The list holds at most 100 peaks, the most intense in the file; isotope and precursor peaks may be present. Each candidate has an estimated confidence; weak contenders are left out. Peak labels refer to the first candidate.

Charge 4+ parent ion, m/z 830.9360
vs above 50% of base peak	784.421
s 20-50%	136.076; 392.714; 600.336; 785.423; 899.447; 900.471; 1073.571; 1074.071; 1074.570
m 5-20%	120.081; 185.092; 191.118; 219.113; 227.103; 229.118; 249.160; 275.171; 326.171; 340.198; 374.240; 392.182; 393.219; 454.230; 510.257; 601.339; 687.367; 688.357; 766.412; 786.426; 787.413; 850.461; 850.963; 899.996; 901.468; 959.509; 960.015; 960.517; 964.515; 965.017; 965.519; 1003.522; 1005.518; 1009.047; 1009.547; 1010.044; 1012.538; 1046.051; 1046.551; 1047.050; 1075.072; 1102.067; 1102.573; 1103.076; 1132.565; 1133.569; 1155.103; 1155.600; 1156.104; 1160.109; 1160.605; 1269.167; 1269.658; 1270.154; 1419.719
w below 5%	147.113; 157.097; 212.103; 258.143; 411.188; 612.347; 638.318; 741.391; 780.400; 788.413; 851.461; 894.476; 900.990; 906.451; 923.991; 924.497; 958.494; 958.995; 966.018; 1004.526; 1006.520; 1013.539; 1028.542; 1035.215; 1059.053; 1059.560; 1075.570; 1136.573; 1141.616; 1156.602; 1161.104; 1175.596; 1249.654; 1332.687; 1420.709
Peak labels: 147.113 y1 +K, 275.171 y2 +Q, 374.240 y3 +V, 600.336 y5 +PE, 687.367 y6 +S, 784.421 y7 +P, 392.714 y7++, 899.447 y8 +D, 1012.538 y9 +L, 1175.596 y10 +Y, 787.413 y14++, 958.494 y17++ +EGR, 1102.067 y20++ +SSI, 964.515 y26+++, 219.113 b2 +AF, 906.451 b8, 1005.518 b9 +V, 923.991 b17++, 959.509 b18++ +A, 1009.047 b19++ +V, 1073.571 b20++ +E, 1155.103 b21++ +Y, 1269.167 b23++ +LD, 258.143 y2-NH3, 766.412 y7-H2O, 638.318 b12-NH3++, 191.118 a2, 157.097 PS-CO internal, 185.092 PS internal, 212.103 PN internal, 227.103 PE internal, 229.118 VE internal, 326.171 LDP internal, 340.198 PNK internal, 392.182 VEY internal, 411.188 PSPE internal, 454.230 PEVQ internal, 510.257 PSPEV internal, 120.081 imm(F), 136.076 imm(Y), 393.219 y7++ isotope, 601.339 y5 isotope, 785.423 y7 isotope, 786.426 y7 2nd isotope, 924.497 b17++ isotope, 958.995 y17++ isotope, 960.015 b18++ isotope, 960.517 b18++ 2nd isotope, 1006.520 b9 isotope, 1009.547 b19++ isotope, 1010.044 b19++ 2nd isotope, 1013.539 y9 isotope, 1074.071 b20++ isotope, 1074.570 b20++ 2nd isotope, 1075.072 b20++ 3rd isotope, 1102.573 y20++ isotope, 1103.076 y20++ 2nd isotope, 1155.600 b21++ isotope, 1156.104 b21++ 2nd isotope, 1156.602 b21++ 3rd isotope
Peptide candidates:
#1 AFPNKQGYVLSSIEGRVAVEYLDPSPEVQK (confidence 0.99)
Calculated monoisotopic mass: 3319.7089 Da; Backbone bonds with an ion: 19 of 29; Source protein: Mitotic checkpoint protein BUB3 (BUB3, O43684); Protein's organism: Homo sapiens; Measured neutral mass: 3319.715 Da; Order taken from the database: A1-F2, P3-N4, K5-Y8, S11-I13, E14-R16, P26-E27

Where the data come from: Taxonomy: Homo sapiens. The protein sample was treated with trypsin for digestion. Dissociation method: HCD.